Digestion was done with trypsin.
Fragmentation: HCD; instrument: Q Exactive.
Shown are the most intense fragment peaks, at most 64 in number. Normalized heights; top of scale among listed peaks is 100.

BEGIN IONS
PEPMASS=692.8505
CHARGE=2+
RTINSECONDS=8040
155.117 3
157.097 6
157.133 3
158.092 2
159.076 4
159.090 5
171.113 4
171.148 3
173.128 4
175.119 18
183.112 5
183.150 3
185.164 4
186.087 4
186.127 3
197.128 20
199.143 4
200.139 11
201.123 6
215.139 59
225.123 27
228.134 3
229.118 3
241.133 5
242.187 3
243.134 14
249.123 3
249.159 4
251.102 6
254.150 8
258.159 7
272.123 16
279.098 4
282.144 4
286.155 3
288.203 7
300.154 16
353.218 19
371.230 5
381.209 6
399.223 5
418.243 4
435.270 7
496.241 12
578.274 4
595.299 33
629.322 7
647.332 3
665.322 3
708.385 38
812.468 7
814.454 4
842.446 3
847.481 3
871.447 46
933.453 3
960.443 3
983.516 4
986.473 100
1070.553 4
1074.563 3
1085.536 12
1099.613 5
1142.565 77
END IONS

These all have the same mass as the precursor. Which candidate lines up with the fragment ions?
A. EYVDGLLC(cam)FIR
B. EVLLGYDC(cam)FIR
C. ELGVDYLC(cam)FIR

Answer: C
The b and y ions that match come to 5 for A, 5 for B and 12 for C.

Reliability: 0.99
Ions assigned: y1 = 175.119 | y2 = 288.203 | y3 = 435.270 | y4 = 595.299 | y5 = 708.385 | y6 = 871.447 | y7 = 986.473 | y8 = 1085.536 | y9 = 1142.565 | b2 = 243.134 | b3 = 300.154 | b4 = 399.223 | y1-NH3 = 158.092 | y3-NH3 = 418.243 | y4-NH3 = 578.274 | b2-H2O = 225.123 | b3-H2O = 282.144 | b4-H2O = 381.209 | b5-H2O = 496.241 | a2 = 215.139 | a4 = 371.230 | internal-GV = 157.097 | internal-LG = 171.113 | internal-DY-CO = 251.102 | internal-GVD = 272.123 | internal-DY = 279.098